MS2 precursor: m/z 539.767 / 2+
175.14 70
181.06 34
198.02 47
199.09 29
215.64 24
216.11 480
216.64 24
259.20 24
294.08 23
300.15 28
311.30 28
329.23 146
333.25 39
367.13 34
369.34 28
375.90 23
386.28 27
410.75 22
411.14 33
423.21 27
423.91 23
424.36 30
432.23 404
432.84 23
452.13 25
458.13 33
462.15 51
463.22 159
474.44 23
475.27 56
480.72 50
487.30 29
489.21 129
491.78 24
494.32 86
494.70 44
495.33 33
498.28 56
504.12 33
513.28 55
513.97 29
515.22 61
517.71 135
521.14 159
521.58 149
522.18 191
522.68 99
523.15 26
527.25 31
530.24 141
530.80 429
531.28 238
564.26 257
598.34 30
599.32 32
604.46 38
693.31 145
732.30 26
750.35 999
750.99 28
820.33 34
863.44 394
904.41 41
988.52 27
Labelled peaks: 750.35 -> y6; 216.11 -> b2; 530.80 -> parent-H2O^2; 432.23 -> y7^2; 863.44 -> y7; 564.26 -> y4; 463.22 -> y3; 329.23 -> b3; 693.31 -> y5; 489.21 -> y8^2; 175.14 -> y1; 515.22 -> b5; 498.28 -> b5-NH3; 198.02 -> b2-H2O; 904.41 -> b8; 599.32 -> b6-NH3; 598.34 -> b6-H2O; 311.30 -> b3-H2O; 386.28 -> b4; 732.30 -> y6-H2O
ID: TNLGETC[+57.0215]KR
Assignment confidence: 0.99
Runners-up: none in contention
Modifications: carbamidomethylation on C7
Formula: C42H75N15O16S
Explained intensity: 63%
From protein: GH16 domain-containing protein (AB1Y20_021127, A0AB34JIR1)
Protein positions: 349-357
Organism: Prymnesium parvum
Precursor neutral mass: 1077.519 Da

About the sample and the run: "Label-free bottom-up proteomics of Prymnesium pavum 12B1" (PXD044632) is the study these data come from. The origin of the sample is Prymnesium parvum. Conditions of this sample: strain: 12B1; material: lyophilized cell pellet; extract: tryptic peptides (urea/SDS lysate). Cleaved with trypsin. These are CID spectra acquired on Orbitrap Fusion. Fragment m/z values are accurate only to about 0.5.